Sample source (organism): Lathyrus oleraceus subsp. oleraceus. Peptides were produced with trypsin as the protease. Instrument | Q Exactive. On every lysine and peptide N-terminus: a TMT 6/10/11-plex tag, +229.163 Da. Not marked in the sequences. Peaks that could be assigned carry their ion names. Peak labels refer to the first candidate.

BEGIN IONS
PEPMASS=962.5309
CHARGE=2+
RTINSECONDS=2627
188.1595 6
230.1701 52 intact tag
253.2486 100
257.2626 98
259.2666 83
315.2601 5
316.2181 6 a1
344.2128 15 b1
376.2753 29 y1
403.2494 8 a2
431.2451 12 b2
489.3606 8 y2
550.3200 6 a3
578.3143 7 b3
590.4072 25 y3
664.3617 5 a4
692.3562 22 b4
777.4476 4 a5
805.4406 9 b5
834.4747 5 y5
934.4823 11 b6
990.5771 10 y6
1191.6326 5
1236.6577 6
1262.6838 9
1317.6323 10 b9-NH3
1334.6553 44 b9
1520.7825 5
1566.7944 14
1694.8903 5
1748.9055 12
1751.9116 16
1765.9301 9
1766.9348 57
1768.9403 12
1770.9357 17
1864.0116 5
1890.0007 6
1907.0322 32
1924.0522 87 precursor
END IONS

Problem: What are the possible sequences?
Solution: NSFNLEREDTIK
Match probability: 99%